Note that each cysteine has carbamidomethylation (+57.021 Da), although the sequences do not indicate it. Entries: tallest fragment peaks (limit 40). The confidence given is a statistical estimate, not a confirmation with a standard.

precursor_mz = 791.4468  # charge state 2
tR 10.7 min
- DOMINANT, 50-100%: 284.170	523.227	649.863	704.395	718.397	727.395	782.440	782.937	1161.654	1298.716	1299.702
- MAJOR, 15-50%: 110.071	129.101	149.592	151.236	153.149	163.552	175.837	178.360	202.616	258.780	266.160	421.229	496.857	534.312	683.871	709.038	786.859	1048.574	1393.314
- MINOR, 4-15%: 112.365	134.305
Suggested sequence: SKGHFHRVVIHHK
Posterior probability: 0.90
Formula: C72H112N26O15
Precursor error: -0.6 ppm
Species: Homo sapiens
Neutral mass: 1580.879 Da
Stretches of unproven order: S1-V9
Marked peaks: H immonium at 110.07; y1-H2O at 129.10; y2-H2O at 266.16; y2 at 284.17; y3 at 421.23; y4 at 534.31; b11 2+ at 649.86; b12 2+ at 718.40; parent-H2O 2+ at 782.44; parent-NH3 2+ at 782.94; b9 at 1048.57; b10 at 1161.65; b11 at 1298.72

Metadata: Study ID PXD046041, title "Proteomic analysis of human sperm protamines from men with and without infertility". Sampled organism(s): Homo sapiens. Sample details: material: sperm; extract: acid-extracted protamines, gel bands of protamine 1 and 2. Digested with trypsin. Data were collected on Orbitrap Fusion Lumos.